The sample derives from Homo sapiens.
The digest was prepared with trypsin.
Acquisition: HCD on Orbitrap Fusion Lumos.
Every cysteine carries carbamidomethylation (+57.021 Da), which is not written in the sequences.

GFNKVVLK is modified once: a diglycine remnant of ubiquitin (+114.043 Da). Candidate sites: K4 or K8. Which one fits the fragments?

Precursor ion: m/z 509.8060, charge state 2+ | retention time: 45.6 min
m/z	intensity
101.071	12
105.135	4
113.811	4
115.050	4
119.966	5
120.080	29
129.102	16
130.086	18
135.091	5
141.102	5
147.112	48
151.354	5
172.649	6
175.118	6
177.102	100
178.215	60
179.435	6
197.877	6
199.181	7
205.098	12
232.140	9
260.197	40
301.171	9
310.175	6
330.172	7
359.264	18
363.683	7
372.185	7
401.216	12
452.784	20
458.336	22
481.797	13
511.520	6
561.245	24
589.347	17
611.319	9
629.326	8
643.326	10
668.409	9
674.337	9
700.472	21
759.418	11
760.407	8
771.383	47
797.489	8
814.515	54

A modification at K4 accounts for y1 at 147.112, y2 at 260.197 and y4 at 458.336, whereas one at K8 does not. K4 carries the modification: GFNK(gg)VVLK.

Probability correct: 99%
Marked peaks:
mz,ion
147.112,y1 +K
260.197,y2 +L
359.264,y3 +V
458.336,y4 +V
700.472,y5 +K(gg)
814.515,y6 +N
205.098,b2 +GF
759.418,b6
129.102,y1-H2O
130.086,y1-NH3
797.489,y6-NH3
643.326,b5-NH3
177.102,a2
120.080,F immonium